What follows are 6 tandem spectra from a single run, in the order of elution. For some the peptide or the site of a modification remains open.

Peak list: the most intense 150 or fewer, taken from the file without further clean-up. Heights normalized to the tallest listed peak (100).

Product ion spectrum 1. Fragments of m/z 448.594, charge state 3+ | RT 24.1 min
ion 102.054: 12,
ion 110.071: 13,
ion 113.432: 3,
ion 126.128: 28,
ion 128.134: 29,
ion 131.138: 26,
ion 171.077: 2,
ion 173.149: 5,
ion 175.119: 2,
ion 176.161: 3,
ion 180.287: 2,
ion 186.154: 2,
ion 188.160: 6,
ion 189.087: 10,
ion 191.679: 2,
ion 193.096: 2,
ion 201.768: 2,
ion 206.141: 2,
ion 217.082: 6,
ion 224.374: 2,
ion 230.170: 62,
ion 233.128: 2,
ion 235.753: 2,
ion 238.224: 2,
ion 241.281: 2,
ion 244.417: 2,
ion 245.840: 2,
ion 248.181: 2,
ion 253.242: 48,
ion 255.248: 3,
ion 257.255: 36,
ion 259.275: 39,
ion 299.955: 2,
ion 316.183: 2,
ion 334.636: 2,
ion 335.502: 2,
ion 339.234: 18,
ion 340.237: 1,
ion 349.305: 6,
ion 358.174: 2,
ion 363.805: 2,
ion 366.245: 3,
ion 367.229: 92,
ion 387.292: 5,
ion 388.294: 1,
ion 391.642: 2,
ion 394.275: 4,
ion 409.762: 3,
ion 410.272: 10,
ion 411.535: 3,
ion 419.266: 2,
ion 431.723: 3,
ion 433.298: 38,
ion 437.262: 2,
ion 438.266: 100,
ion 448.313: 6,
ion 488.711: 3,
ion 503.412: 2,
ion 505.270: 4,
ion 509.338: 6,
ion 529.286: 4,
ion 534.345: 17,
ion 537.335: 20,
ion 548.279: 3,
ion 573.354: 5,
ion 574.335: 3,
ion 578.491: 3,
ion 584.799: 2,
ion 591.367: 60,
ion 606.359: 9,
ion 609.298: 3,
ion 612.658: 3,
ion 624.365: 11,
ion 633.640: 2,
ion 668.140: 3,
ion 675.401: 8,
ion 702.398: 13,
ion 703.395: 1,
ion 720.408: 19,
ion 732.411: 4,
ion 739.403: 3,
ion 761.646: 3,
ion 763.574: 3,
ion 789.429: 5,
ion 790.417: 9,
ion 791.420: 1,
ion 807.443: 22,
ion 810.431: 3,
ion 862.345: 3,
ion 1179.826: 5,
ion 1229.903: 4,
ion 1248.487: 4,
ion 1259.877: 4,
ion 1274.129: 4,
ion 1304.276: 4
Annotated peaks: no ion series assigned
Call: no peptide assigned

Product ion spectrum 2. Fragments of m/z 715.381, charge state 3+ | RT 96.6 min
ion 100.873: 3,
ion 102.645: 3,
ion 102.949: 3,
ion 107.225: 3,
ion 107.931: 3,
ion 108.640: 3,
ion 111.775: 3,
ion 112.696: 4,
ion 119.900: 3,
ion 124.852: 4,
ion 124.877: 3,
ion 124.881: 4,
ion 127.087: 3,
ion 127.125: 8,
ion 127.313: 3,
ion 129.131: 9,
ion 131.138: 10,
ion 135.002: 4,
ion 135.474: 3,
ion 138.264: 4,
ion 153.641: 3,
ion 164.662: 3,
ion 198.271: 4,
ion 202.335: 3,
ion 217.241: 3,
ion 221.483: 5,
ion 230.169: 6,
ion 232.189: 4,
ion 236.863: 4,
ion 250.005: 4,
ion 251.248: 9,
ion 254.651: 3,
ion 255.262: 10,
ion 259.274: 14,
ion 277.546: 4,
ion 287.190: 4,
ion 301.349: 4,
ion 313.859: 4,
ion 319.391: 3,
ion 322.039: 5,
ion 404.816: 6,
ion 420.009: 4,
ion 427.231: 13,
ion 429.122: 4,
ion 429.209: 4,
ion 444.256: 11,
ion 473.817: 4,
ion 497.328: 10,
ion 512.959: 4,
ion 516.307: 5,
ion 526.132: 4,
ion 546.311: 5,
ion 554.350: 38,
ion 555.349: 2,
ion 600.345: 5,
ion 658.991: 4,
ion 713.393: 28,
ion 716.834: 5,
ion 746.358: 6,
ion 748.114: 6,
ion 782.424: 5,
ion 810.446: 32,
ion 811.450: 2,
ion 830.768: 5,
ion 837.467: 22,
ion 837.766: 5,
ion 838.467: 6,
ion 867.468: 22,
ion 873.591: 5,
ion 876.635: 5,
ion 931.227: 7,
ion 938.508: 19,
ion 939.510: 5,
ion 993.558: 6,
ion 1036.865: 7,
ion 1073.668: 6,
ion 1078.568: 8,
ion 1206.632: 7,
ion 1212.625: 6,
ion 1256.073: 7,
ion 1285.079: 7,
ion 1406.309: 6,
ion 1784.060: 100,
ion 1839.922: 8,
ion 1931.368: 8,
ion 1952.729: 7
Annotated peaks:
ion	m/z
reporter ion	127.125
reporter ion	129.131
reporter ion	131.138
whole tag	230.169
b1	287.190
y4-NH3	427.231
y4	444.256
b3	497.328
b4	554.350
b4 M+1	555.349
y6	600.345
y7	713.393
y8	810.446
y8 M+1	811.450
b7	837.467
b7 M+1	838.467
y9	867.468
y10	938.508
y10 M+1	939.510
b10	1078.568
b11	1206.632
y20-H2O	1839.922
Call: [+229.1629]-GPLGP[+15.9949]P[+15.9949]GPSGQAGPP[+15.9949]GVP[+15.9949]GVR, probability 0.70

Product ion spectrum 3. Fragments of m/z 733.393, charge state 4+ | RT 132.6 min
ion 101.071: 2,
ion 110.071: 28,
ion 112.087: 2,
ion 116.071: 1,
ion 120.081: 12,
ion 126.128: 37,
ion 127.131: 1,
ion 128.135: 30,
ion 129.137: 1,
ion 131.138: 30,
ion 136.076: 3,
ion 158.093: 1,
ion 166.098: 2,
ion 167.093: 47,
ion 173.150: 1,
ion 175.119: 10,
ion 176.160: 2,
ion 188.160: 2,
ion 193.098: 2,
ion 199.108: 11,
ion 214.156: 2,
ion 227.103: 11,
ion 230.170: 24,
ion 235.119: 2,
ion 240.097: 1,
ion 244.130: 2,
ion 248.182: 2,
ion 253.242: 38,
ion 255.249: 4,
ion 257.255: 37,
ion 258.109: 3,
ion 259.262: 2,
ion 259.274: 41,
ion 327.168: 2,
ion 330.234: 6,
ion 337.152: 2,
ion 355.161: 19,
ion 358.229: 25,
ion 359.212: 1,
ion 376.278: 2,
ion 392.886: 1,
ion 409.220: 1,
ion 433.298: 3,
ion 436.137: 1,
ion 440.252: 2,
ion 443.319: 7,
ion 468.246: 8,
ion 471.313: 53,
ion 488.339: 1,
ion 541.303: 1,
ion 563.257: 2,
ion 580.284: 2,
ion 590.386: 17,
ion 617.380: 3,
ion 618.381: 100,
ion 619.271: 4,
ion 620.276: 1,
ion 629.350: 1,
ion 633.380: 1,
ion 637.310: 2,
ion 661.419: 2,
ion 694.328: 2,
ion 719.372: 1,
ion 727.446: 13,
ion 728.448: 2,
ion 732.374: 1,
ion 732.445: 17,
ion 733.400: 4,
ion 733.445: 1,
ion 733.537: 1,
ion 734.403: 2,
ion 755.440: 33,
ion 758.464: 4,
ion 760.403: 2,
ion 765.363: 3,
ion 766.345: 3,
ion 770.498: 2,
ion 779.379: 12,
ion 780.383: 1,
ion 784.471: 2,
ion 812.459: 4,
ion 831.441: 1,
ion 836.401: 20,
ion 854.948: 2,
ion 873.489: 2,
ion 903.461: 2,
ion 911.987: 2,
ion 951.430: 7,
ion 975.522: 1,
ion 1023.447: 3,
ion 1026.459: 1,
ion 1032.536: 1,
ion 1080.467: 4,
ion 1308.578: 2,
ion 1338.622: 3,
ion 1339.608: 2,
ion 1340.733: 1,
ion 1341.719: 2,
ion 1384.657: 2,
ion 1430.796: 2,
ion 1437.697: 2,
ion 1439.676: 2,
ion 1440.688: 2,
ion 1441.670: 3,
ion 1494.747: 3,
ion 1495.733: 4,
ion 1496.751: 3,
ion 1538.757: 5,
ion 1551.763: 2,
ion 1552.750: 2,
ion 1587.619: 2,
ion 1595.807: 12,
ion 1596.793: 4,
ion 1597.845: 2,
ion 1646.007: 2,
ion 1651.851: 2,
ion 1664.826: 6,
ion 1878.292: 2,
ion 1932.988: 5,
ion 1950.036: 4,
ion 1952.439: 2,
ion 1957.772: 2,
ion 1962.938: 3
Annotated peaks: no ion series assigned
Call: no reliable match

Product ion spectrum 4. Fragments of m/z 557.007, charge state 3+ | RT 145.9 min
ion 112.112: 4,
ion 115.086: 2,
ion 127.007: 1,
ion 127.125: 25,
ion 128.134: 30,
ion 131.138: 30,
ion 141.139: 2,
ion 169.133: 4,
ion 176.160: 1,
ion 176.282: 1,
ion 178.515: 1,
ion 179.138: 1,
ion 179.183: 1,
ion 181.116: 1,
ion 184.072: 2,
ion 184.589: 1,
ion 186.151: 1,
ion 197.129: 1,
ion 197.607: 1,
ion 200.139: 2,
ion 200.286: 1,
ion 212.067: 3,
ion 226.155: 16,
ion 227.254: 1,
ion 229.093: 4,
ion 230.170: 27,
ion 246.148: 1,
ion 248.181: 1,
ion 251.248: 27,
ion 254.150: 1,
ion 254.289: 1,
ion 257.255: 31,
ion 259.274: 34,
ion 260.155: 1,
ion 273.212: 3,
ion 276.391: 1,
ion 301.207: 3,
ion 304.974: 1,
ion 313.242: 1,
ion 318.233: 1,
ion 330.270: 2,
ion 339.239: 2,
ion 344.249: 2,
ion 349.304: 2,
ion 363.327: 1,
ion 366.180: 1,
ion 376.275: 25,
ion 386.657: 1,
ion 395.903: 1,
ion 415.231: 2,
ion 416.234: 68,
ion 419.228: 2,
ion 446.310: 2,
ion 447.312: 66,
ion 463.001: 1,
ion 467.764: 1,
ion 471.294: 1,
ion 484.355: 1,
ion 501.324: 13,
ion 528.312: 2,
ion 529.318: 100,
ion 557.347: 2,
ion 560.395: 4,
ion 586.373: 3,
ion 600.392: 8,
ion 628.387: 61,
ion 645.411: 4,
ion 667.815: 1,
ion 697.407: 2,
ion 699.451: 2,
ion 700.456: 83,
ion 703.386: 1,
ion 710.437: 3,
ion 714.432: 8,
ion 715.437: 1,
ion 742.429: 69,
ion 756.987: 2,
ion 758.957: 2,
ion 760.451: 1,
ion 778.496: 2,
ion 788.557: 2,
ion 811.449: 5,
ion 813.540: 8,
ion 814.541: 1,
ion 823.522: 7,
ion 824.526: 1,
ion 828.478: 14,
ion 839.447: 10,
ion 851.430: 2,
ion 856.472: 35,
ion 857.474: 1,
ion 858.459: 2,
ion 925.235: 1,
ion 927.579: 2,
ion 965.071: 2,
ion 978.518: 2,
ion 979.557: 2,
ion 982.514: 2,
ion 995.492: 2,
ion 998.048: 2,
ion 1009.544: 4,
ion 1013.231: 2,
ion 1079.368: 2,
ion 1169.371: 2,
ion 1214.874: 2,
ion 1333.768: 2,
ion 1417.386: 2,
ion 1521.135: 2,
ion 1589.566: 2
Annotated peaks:
ion	m/z
reporter ion	127.125
reporter ion	128.134
reporter ion	131.138
int(T[-18.0106]I-CO)	169.133
int(T[-18.0106]I)	197.129
int(NN)	229.093
whole tag	230.170
int(LGT[-18.0106])	254.150
a1	273.212
b1	301.207
y1	376.275
b2	416.234
y2	447.312
a3	501.324
b3	529.318
y3	560.395
a4	600.392
b4	628.387
y5	700.456
a5	714.432
a5 M+1	715.437
b5	742.429
y6	813.540
y6 M+1	814.541
a6	828.478
b6-NH3	839.447
b6	856.472
b6 M+1	857.474
y7	927.579
b8-NH3	1009.544
Call: [+229.1629]-ADLVNNLGT[-18.0106]IAK[+229.1629], probability 0.90

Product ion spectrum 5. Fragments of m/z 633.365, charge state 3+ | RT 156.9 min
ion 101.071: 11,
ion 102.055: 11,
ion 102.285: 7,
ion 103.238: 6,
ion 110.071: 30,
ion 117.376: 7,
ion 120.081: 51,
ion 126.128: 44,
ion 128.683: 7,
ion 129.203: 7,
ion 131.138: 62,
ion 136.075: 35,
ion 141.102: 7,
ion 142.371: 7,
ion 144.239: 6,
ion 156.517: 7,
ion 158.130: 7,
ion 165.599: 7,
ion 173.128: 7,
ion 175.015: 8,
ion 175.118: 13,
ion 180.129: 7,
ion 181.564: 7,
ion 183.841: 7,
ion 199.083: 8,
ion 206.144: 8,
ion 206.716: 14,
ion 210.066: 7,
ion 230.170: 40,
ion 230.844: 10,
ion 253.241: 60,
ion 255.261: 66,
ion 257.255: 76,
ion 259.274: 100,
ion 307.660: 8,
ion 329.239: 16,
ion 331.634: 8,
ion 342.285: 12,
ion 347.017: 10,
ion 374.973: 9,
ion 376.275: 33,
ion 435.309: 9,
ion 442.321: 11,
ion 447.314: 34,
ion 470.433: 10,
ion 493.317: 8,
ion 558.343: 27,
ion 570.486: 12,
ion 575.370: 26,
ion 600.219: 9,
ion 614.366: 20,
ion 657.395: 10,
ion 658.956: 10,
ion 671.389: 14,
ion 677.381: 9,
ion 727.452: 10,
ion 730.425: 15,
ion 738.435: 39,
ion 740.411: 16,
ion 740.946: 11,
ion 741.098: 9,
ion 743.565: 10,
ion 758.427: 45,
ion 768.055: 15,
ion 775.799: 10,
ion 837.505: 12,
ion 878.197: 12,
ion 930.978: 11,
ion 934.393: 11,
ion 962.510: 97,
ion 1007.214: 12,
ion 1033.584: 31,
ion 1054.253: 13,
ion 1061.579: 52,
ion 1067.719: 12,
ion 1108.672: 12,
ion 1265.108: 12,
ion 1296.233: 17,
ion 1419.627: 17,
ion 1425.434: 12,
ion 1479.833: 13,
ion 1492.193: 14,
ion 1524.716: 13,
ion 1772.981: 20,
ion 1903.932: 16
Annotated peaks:
ion	m/z
imm. Q	101.071
imm. F	120.081
reporter ion	126.128
reporter ion	131.138
imm. Y	136.075
y1-NH3++	180.129
whole tag	230.170
b1	329.239
y1	376.275
b2	442.321
y2	447.314
y3-NH3	558.343
y3	575.370
b4	614.366
b5	671.389
a6	730.425
y4	738.435
b6-H2O	740.411
b6	758.427
y5	837.505
b8	962.510
a9	1033.584
b9	1061.579
Call: [+229.1629]-VIGN[+0.9840]GSFGVVYQAK[+229.1629], probability 0.98

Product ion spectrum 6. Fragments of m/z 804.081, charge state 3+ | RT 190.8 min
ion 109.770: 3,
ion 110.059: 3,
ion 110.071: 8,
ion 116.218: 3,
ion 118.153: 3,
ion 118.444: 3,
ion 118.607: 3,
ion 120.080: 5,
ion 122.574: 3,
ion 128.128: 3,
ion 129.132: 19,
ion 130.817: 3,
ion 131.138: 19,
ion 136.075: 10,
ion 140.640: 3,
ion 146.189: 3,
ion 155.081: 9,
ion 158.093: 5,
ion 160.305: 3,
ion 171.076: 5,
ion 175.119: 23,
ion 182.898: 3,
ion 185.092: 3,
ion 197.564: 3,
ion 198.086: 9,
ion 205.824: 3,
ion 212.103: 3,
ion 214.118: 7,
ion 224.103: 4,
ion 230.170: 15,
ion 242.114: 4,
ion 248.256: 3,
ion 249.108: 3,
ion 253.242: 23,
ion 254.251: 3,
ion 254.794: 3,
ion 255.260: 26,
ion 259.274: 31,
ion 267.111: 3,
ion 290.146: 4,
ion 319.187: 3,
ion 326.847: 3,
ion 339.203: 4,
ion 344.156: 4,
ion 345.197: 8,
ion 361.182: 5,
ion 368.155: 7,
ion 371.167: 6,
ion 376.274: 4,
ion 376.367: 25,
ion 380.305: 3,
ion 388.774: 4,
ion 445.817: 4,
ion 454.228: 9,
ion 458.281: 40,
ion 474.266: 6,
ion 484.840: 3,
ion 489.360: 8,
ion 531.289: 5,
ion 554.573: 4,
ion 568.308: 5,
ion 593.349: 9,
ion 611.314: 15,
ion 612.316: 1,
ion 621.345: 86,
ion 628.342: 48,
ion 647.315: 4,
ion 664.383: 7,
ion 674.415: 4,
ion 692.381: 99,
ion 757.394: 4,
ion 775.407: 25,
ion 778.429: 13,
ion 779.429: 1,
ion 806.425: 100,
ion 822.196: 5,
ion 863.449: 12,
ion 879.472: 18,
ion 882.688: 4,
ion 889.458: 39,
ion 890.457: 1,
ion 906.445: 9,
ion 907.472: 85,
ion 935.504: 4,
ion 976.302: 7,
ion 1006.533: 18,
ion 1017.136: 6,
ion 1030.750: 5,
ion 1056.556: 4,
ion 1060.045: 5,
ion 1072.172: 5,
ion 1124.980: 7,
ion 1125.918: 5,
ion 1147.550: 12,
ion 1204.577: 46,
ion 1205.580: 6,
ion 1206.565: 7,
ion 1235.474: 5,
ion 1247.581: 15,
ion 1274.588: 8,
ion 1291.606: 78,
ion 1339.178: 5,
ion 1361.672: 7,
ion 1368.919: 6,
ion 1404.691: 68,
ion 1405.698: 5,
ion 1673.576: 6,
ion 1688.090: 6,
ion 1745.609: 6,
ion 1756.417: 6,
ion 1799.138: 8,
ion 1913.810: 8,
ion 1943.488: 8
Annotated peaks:
ion	m/z
imm. F	120.080
reporter ion	128.128
reporter ion	129.132
reporter ion	131.138
imm. Y	136.075
int(PG)	155.081
y1-NH3	158.093
y1	175.119
int(T[-18.0106]T)	185.092
int(GGT[-18.0106])	198.086
int(GT[-18.0106]T-H2O)	224.103
whole tag	230.170
int(GT[-18.0106]T)	242.114
y2	290.146
int(PGIA)	339.203
y3-NH3	344.156
b1	345.197
y3	361.182
int(PGIAD)	454.228
b2	458.281
y4	474.266
y5	531.289
a3	593.349
y6-NH3	611.314
y6-NH3 M+1	612.316
b3	621.345
y6	628.342
a4	664.383
b4	692.381
y7-H2O	757.394
y7	775.407
a5	778.429
a5 M+1	779.429
b5	806.425
a6	879.472
b6-H2O	889.458
b6-H2O M+1	890.457
y8	906.445
b6	907.472
b7	1006.533
y11	1147.550
y12	1204.577
y12 M+1	1205.580
y13-NH3	1274.588
y13	1291.606
y14	1404.691
y14 M+1	1405.698
Call: [+229.1629]-DLYANTVLSGGT[-18.0106]TMFPGIADR, probability 0.45; else [+229.1629]-DLYANTVLSGGTT[-18.0106]MFPGIADR, probability 0.45
Too few site-determining ions to place the modification firmly.

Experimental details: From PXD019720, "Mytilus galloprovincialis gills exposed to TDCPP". Source organism: Mytilus galloprovincialis. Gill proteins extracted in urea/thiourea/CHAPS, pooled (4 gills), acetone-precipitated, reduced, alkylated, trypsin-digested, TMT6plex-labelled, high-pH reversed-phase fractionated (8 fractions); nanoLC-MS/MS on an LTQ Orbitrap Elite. Experimental condition: run type: fraction series; material: gills; mixed conditions: control, solvent control (acetone) and TDCPP 10 µg/L at 7 and 28 days; extract: high pH reversed-phase peptide fraction; fraction: fraction 6. Digestion: trypsin. The spectra were recorded on LTQ Orbitrap Elite.